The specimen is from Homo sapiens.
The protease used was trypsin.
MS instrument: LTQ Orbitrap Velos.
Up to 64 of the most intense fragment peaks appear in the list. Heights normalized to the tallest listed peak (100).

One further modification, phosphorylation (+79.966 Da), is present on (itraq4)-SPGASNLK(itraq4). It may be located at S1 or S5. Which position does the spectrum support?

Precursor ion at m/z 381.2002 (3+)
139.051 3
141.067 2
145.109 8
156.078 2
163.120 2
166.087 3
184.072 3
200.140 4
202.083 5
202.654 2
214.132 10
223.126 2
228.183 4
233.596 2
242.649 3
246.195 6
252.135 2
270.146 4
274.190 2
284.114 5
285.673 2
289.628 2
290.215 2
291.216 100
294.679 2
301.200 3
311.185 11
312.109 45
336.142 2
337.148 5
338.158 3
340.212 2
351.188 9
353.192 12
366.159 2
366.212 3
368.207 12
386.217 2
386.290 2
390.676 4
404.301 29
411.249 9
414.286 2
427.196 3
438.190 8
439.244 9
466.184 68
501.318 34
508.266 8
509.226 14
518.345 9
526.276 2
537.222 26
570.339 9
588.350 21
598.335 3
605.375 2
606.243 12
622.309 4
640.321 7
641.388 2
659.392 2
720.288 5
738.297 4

Assigned site S1: (itraq4)-S(ph)PGASNLK(itraq4). Take b1 at 312.109, b3 at 466.184 and b4 at 537.222: this evidence fits S1 and not S5.

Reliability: 0.99
What each peak is: intact tag = 145.109, int(SN-18) = 184.072, int(SN) = 202.083, y2^2+ = 202.654, y1-17 = 274.190, a1 = 284.114, y1 = 291.216, y4-17^2+ = 294.679, b2-98 = 311.185, b1 = 312.109, b3-98 = 368.207, y2-18 = 386.290, y2 = 404.301, int(PGASN) = 427.196, a3 = 438.190, b4-98 = 439.244, b3 = 466.184, y3-17 = 501.318, a4 = 509.226, y3 = 518.345, b5-98 = 526.276, b4 = 537.222, y4-17 = 588.350, y4 = 605.375, b5-18 = 606.243, b6-98 = 640.321, y5-17 = 659.392, b6-18 = 720.288, b6 = 738.297